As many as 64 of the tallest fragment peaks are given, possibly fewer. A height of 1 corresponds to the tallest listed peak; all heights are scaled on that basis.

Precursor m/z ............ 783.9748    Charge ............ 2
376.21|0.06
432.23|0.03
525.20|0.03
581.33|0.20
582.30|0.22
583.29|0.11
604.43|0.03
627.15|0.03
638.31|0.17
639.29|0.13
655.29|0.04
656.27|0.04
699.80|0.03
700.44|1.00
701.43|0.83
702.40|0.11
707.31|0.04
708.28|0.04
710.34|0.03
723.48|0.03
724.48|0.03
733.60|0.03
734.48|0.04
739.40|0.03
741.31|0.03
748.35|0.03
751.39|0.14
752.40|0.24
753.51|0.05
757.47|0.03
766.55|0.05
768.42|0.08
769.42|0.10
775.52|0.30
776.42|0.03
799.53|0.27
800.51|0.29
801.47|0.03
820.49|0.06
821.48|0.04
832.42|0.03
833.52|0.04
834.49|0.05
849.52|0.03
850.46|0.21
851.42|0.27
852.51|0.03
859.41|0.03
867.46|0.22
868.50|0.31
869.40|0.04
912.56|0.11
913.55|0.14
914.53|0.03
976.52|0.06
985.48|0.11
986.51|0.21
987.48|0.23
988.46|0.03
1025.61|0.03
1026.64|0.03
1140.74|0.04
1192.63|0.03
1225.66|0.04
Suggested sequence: QIGENLIVPGGIK(+229.16) (0.85)
Modifications: a TMT 6/10/11-plex tag on K13
Elemental formula: C68[13C]4H124N17[15N]O20
Monoisotopic mass: 1565.9344 Da
Precursor error: +0.4 ppm
Cleavages seen: 5 of 12
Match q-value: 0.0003
Protein: Dihydropyrimidinase-related protein 4 (DPYSL4, O14531)
Position in protein: 44-56
Species: Homo sapiens
Measured neutral mass: 1565.935 Da
Peak annotations:
- 376.21: y1
- 525.20: b5-NH3
- 638.31: b6-NH3
- 655.29: b6
- 700.44: y5
- 751.39: b7-NH3
- 768.42: b7
- 799.53: y6
- 849.52: b8-H2O
- 850.46: b8-NH3
- 867.46: b8
- 912.56: y7
- 1025.61: y8

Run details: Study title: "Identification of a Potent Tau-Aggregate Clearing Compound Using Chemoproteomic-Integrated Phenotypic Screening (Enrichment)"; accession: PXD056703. Sampled organism(s): Homo sapiens. Live SH-SY5Y cells treated with probe (5 µM) ± competitor (25 µM) 30 min; lysis, CuAAC click to biotin-azide, MeOH/CHCl3 precipitation, reduction/alkylation, streptavidin enrichment, on-bead trypsin digestion, TMT labelling, fractionation; Orbitrap Fusion Lumos. Sample details: strain: SH-SY5Y; material: cell lysate; extract: streptavidin enrichment of probe-labelled proteins. The peptides result from digestion with trypsin. The measurements used Orbitrap Fusion Lumos as the mass spectrometer and CID for fragmentation. MS2 resolution: low (0.5 m/z tolerance).